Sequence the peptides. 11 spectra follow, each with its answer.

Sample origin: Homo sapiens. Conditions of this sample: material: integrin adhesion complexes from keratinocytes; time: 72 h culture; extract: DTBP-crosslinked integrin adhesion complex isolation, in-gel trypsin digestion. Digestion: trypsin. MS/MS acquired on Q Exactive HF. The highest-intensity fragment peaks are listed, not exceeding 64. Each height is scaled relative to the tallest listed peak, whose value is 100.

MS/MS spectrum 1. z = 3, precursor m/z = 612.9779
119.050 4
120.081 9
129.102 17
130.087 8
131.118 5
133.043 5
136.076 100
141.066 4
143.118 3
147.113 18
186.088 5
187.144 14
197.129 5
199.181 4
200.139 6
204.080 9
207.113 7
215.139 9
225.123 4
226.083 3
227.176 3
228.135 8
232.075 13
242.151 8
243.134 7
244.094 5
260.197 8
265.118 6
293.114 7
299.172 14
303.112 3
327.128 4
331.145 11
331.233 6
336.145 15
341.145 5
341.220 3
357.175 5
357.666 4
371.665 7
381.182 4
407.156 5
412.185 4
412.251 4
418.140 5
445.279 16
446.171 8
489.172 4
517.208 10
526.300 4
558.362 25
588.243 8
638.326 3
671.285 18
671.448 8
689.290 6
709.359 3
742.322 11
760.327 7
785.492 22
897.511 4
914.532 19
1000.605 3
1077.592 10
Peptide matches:
  C[Carbamidomethyl]AVDAATAYENILNAIK: 0.99
Mass error: +1.7 ppm
Bond coverage: 15 of 16
Peak assignments: 129.102 -> y1-H2O, 130.087 -> y1-NH3, 133.043 -> a1, 136.076 -> imm(Y), 147.113 -> y1, 186.088 -> NA internal, 199.181 -> IL-CO internal, 200.139 -> NI-CO internal, 204.080 -> a2, 226.083 -> EN-H2O internal, 227.176 -> IL internal, 228.135 -> NI internal, 232.075 -> b2, 244.094 -> EN internal, 260.197 -> y2, 265.118 -> YE-CO internal, 293.114 -> YE internal, 299.172 -> LNA internal, 331.145 -> b3, 331.233 -> y3, 341.220 -> NIL internal, 357.175 -> ENI internal, 407.156 -> YEN internal, 445.279 -> y4, 446.171 -> b4, 517.208 -> b5, 558.362 -> y5, 588.243 -> b6, 671.285 -> b7-H2O, 671.448 -> y6, 689.290 -> b7, 742.322 -> b8-H2O, 760.327 -> b8, 785.492 -> y7, 897.511 -> y8-NH3, 914.532 -> y8, 1077.592 -> y9

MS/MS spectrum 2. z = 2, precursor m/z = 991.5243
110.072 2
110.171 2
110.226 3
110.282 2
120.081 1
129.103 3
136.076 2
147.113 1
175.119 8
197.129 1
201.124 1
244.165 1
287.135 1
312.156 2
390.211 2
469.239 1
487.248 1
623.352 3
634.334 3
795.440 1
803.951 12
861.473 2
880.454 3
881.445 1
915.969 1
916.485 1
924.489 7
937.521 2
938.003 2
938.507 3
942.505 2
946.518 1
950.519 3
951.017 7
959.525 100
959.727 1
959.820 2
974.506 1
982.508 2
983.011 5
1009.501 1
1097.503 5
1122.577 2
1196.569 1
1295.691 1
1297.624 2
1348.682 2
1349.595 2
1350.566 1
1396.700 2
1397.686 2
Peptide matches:
  LM[Oxidation]DIKSRLEQEIATYR: 0.90
Mass error: +1.9 ppm
Bond coverage: 7 of 15
Peak assignments: 136.076 -> imm(Y), 175.119 -> y1, 197.129 -> b2-CH4SO, 312.156 -> b3-CH4SO, 623.352 -> y5, 795.440 -> y13-NH3(2+), 803.951 -> y13(2+), 861.473 -> y14(2+), 880.454 -> y7, 959.525 -> precursor-CH4SO(2+), 983.011 -> precursor-NH3(2+), 1009.501 -> y8, 1122.577 -> y9, 1295.691 -> b11-CH4SO, 1348.682 -> y11-NH3

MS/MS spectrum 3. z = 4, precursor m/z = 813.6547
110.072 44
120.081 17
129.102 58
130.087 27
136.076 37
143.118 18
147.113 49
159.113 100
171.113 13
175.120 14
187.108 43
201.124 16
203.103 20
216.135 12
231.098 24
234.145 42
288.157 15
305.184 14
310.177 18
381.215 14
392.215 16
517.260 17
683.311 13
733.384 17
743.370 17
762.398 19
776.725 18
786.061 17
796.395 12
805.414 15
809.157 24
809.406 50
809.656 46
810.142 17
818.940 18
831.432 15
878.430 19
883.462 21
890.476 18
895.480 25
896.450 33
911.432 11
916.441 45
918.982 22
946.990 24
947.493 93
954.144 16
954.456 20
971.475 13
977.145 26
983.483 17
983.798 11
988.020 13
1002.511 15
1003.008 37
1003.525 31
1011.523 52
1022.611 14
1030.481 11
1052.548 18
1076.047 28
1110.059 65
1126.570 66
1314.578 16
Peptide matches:
  SRLEQEIATYRSLLEGQEDHYNNLSASK: 0.90
Mass error: +1.3 ppm
Bond coverage: 13 of 27
Peak assignments: 110.072 -> imm(H), 129.102 -> y1-H2O, 130.087 -> y1-NH3, 136.076 -> imm(Y), 147.113 -> y1, 201.124 -> SL internal, 216.135 -> y2-H2O, 234.145 -> y2, 288.157 -> y3-NH3, 305.184 -> y3, 310.177 -> y6(2+), 392.215 -> y4, 517.260 -> y9(2+), 733.384 -> y7, 743.370 -> b6, 786.061 -> b20(3+), 809.157 -> precursor-H2O(4+), 809.406 -> precursor-NH3(4+), 809.656 -> precursor-NH3(4+) M+1, 878.430 -> b22(3+), 895.480 -> b15(2+), 896.450 -> y8, 916.441 -> b23(3+), 954.144 -> b24(3+), 988.020 -> b17(2+), 1011.523 -> b9-NH3, 1052.548 -> b18(2+), 1110.059 -> b19(2+)

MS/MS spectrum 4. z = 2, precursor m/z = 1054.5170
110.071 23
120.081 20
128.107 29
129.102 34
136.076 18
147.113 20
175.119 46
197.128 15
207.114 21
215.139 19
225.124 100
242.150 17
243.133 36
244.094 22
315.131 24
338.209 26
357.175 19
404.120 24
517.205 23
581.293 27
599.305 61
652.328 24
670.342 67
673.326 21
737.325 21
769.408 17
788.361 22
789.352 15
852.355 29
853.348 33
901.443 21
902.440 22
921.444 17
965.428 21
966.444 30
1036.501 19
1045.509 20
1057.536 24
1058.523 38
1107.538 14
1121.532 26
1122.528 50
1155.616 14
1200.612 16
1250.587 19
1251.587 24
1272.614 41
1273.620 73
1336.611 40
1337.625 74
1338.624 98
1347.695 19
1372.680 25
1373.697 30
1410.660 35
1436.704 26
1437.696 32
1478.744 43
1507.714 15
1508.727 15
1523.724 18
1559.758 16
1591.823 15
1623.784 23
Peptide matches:
  C[Carbamidomethyl]ENLIMFQNLANEEVRK: 0.90
Mass error: +0.2 ppm
Bond coverage: 6 of 16
Peak assignments: 120.081 -> imm(F), 129.102 -> y1-H2O, 147.113 -> y1, 404.120 -> b3, 517.205 -> b4, 1045.509 -> precursor-H2O(2+), 1200.612 -> y10, 1347.695 -> y11, 1478.744 -> y12, 1591.823 -> y13

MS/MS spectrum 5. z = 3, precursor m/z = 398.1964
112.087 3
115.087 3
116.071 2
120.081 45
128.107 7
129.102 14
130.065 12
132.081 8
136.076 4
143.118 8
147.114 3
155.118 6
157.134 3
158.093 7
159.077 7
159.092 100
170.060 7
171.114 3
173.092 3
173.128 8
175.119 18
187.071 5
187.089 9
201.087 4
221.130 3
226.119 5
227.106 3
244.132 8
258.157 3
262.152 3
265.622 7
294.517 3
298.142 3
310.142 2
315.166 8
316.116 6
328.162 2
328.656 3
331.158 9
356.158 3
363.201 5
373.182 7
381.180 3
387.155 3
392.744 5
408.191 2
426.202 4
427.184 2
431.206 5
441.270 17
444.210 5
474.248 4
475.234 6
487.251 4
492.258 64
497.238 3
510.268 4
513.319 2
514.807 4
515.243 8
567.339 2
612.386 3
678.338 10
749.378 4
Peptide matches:
  KAM[Oxidation]QGAGTQER: 0.90
Mass error: +0.6 ppm
Bond coverage: 3 of 10
Peak assignments: 112.087 -> imm(R-NH3), 158.093 -> y1-NH3, 175.119 -> y1, 381.180 -> b8(2+), 475.234 -> b4

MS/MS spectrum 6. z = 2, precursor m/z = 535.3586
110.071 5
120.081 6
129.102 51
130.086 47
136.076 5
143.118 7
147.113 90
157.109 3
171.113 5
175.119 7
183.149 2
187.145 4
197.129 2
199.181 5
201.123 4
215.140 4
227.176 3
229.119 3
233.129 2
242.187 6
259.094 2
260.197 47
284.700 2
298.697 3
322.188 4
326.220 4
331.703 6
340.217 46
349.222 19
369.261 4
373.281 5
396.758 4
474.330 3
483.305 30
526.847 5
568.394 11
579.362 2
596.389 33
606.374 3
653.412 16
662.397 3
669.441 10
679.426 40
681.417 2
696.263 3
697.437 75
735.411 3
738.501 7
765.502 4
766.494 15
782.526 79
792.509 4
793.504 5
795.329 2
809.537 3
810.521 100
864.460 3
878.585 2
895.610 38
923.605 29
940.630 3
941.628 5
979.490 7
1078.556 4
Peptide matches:
  RLVNITIIK: 0.99
Mass error: +0.7 ppm
Bond coverage: 6 of 8
Peak assignments: 129.102 -> y1-H2O, 130.086 -> y1-NH3, 147.113 -> y1, 187.145 -> IT-CO internal, 197.129 -> IT-H2O internal, 199.181 -> II-CO internal, 215.140 -> IT internal, 227.176 -> II internal, 242.187 -> y2-H2O, 260.197 -> y2, 298.697 -> b5(2+), 340.217 -> b6-H2O(2+), 349.222 -> b6(2+), 369.261 -> b3, 373.281 -> y3, 396.758 -> b7-H2O(2+), 474.330 -> y4, 483.305 -> b4, 526.847 -> precursor-NH3(2+), 568.394 -> a5, 579.362 -> b5-NH3, 596.389 -> b5, 669.441 -> a6, 679.426 -> b6-H2O, 697.437 -> b6, 782.526 -> a7, 792.509 -> b7-H2O, 810.521 -> b7, 895.610 -> a8, 923.605 -> b8

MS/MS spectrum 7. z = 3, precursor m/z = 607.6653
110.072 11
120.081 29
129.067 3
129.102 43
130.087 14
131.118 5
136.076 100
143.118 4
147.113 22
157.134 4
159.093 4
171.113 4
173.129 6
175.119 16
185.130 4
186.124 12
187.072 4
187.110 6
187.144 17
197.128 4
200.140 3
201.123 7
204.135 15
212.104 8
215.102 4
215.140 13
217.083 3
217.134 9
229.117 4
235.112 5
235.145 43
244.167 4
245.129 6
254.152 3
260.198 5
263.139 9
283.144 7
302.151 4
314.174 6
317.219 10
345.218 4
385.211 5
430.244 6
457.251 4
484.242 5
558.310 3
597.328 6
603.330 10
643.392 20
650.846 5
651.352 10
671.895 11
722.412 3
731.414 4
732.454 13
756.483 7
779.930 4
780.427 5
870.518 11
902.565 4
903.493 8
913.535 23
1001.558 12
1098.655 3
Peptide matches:
  YVDTPFGKPSDALILGK: 0.99
Mass error: +1.1 ppm
Bond coverage: 8 of 16
Peak assignments: 120.081 -> imm(F), 129.102 -> y1-H2O, 130.087 -> y1-NH3, 136.076 -> imm(Y), 143.118 -> LG-CO internal, 147.113 -> y1, 157.134 -> AL-CO internal, 171.113 -> LG internal, 185.130 -> AL internal, 186.124 -> y2-H2O, 187.072 -> DA internal, 187.110 -> y2-NH3, 204.135 -> y2, 215.102 -> VD internal, 217.083 -> DT internal, 235.145 -> a2, 245.129 -> b2-H2O, 263.139 -> b2, 302.151 -> PFG internal, 317.219 -> y3, 430.244 -> PFGK internal, 484.242 -> PSDAL internal, 597.328 -> PSDALI internal, 671.895 -> y13(2+), 722.412 -> y14(2+), 779.930 -> y15(2+), 780.427 -> y15(2+) M+1, 913.535 -> y9, 1098.655 -> y11

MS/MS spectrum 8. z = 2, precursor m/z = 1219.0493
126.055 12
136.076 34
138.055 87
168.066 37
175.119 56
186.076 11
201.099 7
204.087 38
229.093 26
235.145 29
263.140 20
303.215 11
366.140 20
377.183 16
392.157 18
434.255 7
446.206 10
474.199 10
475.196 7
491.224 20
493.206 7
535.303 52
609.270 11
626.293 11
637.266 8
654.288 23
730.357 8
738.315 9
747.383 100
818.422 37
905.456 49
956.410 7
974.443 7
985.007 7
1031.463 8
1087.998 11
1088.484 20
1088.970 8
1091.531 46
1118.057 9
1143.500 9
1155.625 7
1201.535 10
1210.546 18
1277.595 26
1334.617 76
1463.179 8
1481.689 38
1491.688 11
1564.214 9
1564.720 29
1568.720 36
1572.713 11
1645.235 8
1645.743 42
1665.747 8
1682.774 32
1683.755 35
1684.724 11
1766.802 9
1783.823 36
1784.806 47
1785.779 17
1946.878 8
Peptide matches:
  YVNNYTNSFGGEWSAPDTMKR: 0.99
Mass error: +1.5 ppm
Bond coverage: 17 of 20
Peak assignments: 136.076 -> imm(Y), 175.119 -> y1, 201.099 -> NN-CO internal, 229.093 -> NN internal, 235.145 -> a2, 263.140 -> b2, 303.215 -> y2, 377.183 -> b3, 392.157 -> NNY internal, 434.255 -> y3, 474.199 -> b4-NH3, 491.224 -> b4, 493.206 -> NNYT internal, 535.303 -> y4, 626.293 -> a5, 637.266 -> b5-NH3, 654.288 -> b5, 730.357 -> y6-NH3, 738.315 -> b6-NH3, 747.383 -> y6, 818.422 -> y7, 905.456 -> y8, 956.410 -> b8, 1091.531 -> y9, 1210.546 -> precursor-NH3(2+), 1277.595 -> y11, 1334.617 -> y12, 1481.689 -> y13, 1568.720 -> y14, 1665.747 -> y15-NH3, 1682.774 -> y15, 1783.823 -> y16, 1946.878 -> y17

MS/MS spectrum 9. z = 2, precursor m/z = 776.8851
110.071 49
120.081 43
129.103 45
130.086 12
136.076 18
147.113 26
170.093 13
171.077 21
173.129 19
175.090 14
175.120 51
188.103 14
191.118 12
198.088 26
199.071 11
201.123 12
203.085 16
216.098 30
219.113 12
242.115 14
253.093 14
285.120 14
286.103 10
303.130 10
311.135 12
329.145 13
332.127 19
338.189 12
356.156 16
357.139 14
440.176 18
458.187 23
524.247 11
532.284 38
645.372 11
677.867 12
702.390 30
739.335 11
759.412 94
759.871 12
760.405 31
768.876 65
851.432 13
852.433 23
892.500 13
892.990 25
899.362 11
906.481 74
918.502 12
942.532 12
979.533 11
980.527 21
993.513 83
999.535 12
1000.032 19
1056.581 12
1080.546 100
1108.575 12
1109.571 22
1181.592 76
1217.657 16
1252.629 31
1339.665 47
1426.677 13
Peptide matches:
  MAELEKLEEAFSR: 0.90
Mass error: -3.0 ppm
Bond coverage: 6 of 12
Peak assignments: 120.081 -> imm(F), 175.090 -> a2, 175.120 -> y1, 203.085 -> b2, 332.127 -> b3, 851.432 -> y7, 979.533 -> y8, 1108.575 -> y9

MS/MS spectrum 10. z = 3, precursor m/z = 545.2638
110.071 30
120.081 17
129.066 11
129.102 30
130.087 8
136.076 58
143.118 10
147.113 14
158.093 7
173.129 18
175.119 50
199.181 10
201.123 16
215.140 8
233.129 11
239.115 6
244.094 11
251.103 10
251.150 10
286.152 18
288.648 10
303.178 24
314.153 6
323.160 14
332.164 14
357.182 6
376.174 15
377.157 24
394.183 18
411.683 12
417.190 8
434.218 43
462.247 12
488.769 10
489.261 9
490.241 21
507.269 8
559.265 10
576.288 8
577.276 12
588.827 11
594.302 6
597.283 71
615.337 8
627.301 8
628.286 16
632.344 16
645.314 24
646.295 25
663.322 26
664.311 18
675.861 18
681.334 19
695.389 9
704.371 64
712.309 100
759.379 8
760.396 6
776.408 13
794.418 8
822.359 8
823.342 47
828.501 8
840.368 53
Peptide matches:
  QQHLSSLQDYMQR: 0.99
Mass error: +1.1 ppm
Bond coverage: 10 of 12
Peak assignments: 110.071 -> imm(H), 136.076 -> imm(Y), 158.093 -> y1-NH3, 173.129 -> LS-CO internal, 175.119 -> y1, 201.123 -> LS internal, 239.115 -> b2-H2O, 244.094 -> QD internal, 251.150 -> HL internal, 286.152 -> y2-NH3, 288.648 -> b5-H2O(2+), 303.178 -> y2, 332.164 -> b6-H2O(2+), 376.174 -> b3-H2O, 377.157 -> b3-NH3, 394.183 -> b3, 411.683 -> y6-H2O(2+), 417.190 -> y3-NH3, 434.218 -> y3, 489.261 -> b4-H2O, 490.241 -> b4-NH3, 507.269 -> b4, 576.288 -> b5-H2O, 577.276 -> b5-NH3, 594.302 -> b5, 597.283 -> y4, 663.322 -> b6-H2O, 664.311 -> b6-NH3, 681.334 -> b6, 712.309 -> y5, 776.408 -> b7-H2O, 794.418 -> b7, 822.359 -> y6-H2O, 823.342 -> y6-NH3, 840.368 -> y6

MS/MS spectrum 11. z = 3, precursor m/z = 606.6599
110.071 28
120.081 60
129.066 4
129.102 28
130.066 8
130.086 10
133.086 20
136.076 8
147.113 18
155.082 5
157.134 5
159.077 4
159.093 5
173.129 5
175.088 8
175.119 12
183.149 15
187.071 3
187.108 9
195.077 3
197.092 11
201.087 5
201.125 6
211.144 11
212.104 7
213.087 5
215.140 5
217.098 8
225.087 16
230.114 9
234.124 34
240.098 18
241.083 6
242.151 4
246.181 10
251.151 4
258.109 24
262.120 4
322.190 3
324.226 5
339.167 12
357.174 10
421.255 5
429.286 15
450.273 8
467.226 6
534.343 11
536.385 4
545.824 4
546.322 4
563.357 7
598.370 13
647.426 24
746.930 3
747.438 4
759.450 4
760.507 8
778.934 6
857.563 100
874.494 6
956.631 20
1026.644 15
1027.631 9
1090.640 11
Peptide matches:
  NFSEIHPGM[Oxidation]LLIGFVK: 0.90
Mass error: +1.8 ppm
Bond coverage: 6 of 15
Peak assignments: 110.071 -> imm(H), 120.081 -> imm(F), 129.102 -> y1-H2O, 130.086 -> y1-NH3, 147.113 -> y1, 234.124 -> a2, 246.181 -> y2, 262.120 -> b2, 450.273 -> y4, 467.226 -> SEIH internal, 545.824 -> y10(2+), 546.322 -> y5-NH3, 563.357 -> y5, 746.930 -> y14-CH4SO(2+), 778.934 -> y14(2+), 1026.644 -> y10-CH4SO, 1090.640 -> y10